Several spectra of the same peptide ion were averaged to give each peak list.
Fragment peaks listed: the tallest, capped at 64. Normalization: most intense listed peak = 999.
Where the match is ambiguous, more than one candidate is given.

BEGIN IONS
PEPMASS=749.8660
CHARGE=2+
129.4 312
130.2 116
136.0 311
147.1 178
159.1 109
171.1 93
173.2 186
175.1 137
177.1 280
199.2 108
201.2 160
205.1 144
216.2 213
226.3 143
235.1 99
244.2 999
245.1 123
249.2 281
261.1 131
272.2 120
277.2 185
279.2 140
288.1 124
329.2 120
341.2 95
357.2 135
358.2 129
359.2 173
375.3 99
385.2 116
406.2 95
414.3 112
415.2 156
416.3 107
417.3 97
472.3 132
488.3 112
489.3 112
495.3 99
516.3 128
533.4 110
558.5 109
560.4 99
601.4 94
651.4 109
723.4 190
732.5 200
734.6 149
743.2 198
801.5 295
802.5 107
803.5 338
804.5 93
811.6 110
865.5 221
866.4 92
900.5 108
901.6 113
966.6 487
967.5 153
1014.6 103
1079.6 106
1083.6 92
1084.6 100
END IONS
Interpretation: GFTNLYAMEIDPK
Confidence: 99%
Intensity explained: 40%
Peak labels: Y immonium 136.0; y1 147.1; a2 177.1; b2 205.1; y2 244.2; b3-H2O 288.1; y3-H2O 341.2; y3 359.2; y4 472.3; b5-NH3 516.3; b5 533.4; y5 601.4; y6 732.5; y7 803.5; y7 isotope 804.5; y8 966.6; y8 isotope 967.5; y9 1079.6

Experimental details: Species sampled: Zea mays. Peptides were fragmented with HCD. Fragment m/z values are accurate only to about 0.5.